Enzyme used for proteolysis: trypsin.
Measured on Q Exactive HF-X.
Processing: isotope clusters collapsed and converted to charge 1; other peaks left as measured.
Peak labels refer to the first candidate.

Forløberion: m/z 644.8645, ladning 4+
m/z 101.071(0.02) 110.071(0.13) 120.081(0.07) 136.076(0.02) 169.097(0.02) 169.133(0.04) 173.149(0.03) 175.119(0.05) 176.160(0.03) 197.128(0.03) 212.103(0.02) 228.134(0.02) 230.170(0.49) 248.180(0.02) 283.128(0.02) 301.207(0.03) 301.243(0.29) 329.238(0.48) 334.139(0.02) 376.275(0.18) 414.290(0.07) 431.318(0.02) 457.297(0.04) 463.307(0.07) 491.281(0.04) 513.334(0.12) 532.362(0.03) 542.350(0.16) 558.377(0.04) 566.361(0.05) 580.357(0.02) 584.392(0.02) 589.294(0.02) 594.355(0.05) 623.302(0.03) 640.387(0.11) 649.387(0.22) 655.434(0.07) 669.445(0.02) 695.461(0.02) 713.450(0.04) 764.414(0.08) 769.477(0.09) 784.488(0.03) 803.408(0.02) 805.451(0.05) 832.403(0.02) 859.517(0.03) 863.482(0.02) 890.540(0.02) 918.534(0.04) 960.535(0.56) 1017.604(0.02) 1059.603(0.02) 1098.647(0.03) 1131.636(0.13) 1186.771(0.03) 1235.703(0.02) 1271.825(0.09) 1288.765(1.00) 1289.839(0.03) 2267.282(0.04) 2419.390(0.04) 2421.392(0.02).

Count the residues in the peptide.
The peptide has 20 residues.

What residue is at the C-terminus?
K, that is, lysine.

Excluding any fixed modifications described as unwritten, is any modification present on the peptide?
Yes, as follows: a TMT 6/10/11-plex tag on the N-terminus and a TMT 6/10/11-plex tag on K20.

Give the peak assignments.
m/z 101.071: imm. Q
m/z 110.071: imm. H
m/z 120.081: imm. F
m/z 230.170: intact tag
m/z 301.207: b_1
m/z 376.275: y_1
m/z 414.290: b_2
m/z 513.334: y_2
m/z 542.350: b_3
m/z 655.434: b_4
m/z 713.450: y_4
m/z 769.477: b_5
m/z 784.488: y_5
m/z 1098.647: y_8
m/z 1235.703: y_9

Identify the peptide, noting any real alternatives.
[TMT6plex]-AIQINPAFADAHSNLASIHK[TMT6plex] (prob. 0.99)

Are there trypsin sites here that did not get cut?
None present.

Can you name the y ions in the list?
y1, y2, y4, y5, y8 and y9.

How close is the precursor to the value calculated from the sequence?
Compared with the calculated m/z (644.8642), the error amounts to +0.5 ppm.

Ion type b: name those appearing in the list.
b1, b2, b3, b4 and b5.